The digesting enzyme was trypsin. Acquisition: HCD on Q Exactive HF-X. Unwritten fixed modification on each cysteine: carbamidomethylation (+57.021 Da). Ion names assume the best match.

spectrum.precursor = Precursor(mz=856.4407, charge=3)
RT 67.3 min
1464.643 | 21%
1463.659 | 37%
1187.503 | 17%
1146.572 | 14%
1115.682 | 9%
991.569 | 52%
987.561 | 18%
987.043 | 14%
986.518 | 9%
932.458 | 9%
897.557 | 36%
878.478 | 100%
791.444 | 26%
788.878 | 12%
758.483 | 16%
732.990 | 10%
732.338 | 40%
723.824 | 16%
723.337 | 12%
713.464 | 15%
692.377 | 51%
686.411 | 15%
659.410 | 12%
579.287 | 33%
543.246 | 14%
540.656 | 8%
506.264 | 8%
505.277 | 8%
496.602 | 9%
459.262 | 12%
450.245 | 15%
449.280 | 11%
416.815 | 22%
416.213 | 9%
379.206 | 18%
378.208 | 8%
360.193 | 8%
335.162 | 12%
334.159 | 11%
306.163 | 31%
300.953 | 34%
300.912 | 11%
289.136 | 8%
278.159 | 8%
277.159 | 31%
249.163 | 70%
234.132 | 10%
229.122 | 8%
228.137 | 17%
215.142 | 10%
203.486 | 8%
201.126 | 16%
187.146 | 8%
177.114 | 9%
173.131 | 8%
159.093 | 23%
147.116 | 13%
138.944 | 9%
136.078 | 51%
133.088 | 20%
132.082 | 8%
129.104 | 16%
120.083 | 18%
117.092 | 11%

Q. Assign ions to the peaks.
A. 147.116 [y1 +K]; 278.159 [y2 +M]; 379.206 [y3 +T]; 450.245 [y4 +A]; 579.287 [y5 +E]; 692.377 [y6 +L]; 791.444 [y7 +V]; 878.478 [y8 +S]; 991.569 [y9 +L]; 932.458 [y16++]; 277.159 [b2 +YL]; 378.208 [b3 +T]; 1463.659 [b12]; 732.338 [b12++]; 788.878 [b13++ +I]; 129.104 [y1-H2O]; 360.193 [b3-H2O]; 459.262 [b4-H2O]; 723.337 [b12-H2O++]; 723.824 [b12-NH3++]; 249.163 [a2]; 173.131 [internal TV-CO]; 187.146 [internal LT-CO]; 201.126 [internal TV]; 215.142 [internal LT]; 228.137 [internal IN]; 229.122 [internal DI]; 136.078 [Y immonium]

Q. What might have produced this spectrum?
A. YLTVINHDNYDDILSVLEATMK, confident

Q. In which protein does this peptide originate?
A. S-ribosylhomocysteine lyase (luxS, A0AAW9K7S4, Carnobacterium maltaromaticum), residues 83 to 104.

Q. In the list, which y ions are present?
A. y1, y2, y3, y4, y5, y6, y7, y8, y9 and y16.

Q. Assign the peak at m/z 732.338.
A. That peak, m/z 732.338, is b12++: the first 12 residues (YLTVINHDNYDD), charge 2+.